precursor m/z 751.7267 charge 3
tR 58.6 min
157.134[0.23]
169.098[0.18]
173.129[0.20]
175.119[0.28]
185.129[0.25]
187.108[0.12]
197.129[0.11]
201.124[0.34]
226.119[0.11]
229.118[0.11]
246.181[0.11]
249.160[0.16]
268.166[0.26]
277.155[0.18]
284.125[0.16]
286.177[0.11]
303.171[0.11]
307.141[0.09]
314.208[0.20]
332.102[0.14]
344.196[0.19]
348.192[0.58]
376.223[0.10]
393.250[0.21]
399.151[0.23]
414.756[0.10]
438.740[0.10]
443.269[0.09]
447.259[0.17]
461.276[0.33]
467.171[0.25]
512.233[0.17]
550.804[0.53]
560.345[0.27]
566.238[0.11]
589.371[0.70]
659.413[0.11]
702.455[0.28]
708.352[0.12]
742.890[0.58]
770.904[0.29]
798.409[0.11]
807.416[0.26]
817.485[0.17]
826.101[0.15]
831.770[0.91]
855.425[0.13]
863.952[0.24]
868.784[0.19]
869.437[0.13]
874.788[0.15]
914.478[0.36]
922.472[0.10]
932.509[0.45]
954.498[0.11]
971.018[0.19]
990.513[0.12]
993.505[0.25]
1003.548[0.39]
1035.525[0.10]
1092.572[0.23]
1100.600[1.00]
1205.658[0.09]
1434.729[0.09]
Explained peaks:
157.134: a2
169.098: internal-PA
185.129: b2
197.129: y3²⁺
201.124: internal-DL-CO
229.118: internal-DL
246.181: y2
249.160: internal-LY-CO
277.155: internal-LY
284.125: internal-PAD
332.102: internal-C(cam)GGG
344.196: internal-PVF
348.192: b3
376.223: y3-NH3
393.250: y3
399.151: internal-PADD
443.269: b4-H2O
461.276: b4
512.233: internal-PADDL
550.804: y10²⁺
560.345: b5
589.371: y5
659.413: b6
702.455: y6
817.485: y7
932.509: y8
990.513: b10
1003.548: y9
1100.600: y10
1434.729: y14
Interpretation: ALYIVVC(cam)GGGYPADDLPVFVK
Confidence: 0.99
Alternative assignments: none in contention
Mods: carbamidomethylation on C7 | Formula: C106H161N23O29S | Precursor mass error: +1.4 ppm | Matched intensity: 54% | Backbone bonds with an ion: 15 of 20 | Protein match: Flavoprotein domain-containing protein (FRAAL5517, Q0REG0) | Protein positions: 7-27 | Organism: Frankia alni | Measured neutral mass: 2252.158 Da | Order not shown by the fragments: A1-L2, P17-V18, V20-K21

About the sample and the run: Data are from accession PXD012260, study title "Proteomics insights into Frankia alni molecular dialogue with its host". The sample was sourced from Frankia alni ACN14a. Sample details: strain: ACN14a. Digestion protease: trypsin. Mass spectrometer used: Q Exactive.